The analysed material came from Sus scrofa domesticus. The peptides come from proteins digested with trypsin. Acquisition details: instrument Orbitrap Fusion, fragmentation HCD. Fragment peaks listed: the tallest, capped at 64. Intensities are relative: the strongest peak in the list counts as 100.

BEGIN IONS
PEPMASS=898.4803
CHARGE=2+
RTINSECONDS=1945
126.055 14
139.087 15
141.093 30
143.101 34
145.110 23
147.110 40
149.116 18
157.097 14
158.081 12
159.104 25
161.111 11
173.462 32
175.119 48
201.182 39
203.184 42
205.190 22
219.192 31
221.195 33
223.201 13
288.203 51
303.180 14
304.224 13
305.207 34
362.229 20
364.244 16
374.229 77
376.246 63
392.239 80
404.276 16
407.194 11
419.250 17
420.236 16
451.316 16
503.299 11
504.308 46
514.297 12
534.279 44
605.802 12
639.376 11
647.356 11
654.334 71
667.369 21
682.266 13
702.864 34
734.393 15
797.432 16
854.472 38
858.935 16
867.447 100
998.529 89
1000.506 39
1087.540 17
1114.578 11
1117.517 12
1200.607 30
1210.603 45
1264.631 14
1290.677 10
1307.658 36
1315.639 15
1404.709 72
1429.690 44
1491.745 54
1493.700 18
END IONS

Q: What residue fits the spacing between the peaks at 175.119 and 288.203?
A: Observed 113.084, residue mass 113.084, matched to leucine or isoleucine (L/I).

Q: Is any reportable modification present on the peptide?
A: Yes, record an iTRAQ 8-plex tag on the N-terminus.

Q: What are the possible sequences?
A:
- [iTRAQ8plex]-SPPPDGSPAATPEIR	0.99

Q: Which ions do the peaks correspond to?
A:
- y1, 175.119
- y2, 288.203
- y4, 514.297
- y8, 854.472
- y10, 998.529
- y12, 1210.603
- y12^2, 605.802
- y13, 1307.658
- y13^2, 654.334
- y14, 1404.709
- y14^2, 702.864
- b1, 392.239
- b11-H2O, 1264.631
- a1, 364.244
- int PPPD, 407.194

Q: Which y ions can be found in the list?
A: y1, y2, y4, y8, y10, y12, y13 and y14.

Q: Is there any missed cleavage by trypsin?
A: It has none.

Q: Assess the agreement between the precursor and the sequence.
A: Taking 898.4782 as the calculated m/z, the error equals +2.3 ppm.

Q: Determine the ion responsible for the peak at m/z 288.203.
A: Ion y2 is the peak at m/z 288.203: the last 2 residues (IR), charge 1+.